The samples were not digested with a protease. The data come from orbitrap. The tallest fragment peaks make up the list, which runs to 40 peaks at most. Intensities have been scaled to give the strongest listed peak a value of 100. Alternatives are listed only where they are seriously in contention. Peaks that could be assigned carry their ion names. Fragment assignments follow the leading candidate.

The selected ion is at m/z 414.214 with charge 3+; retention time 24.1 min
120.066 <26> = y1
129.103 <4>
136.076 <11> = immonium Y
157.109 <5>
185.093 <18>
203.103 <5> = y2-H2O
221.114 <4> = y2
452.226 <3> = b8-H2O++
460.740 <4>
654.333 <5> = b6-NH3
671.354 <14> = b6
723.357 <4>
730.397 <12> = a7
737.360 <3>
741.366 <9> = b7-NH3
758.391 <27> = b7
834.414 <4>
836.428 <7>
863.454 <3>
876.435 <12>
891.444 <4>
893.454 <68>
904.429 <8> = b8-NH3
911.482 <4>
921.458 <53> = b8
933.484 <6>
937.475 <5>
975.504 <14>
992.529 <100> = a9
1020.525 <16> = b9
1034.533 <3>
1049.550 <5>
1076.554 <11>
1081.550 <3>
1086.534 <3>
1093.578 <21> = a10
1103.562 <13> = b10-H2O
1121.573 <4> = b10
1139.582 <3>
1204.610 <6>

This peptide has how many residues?
It has 11 residues.

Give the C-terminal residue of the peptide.
T = threonine.

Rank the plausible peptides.
RPSSSRSYVTT
Chance of being right: 99%

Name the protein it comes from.
Vimentin (VIM, P08670), residues 23 to 33.

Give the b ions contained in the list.
b6, b7, b8, b9 and b10.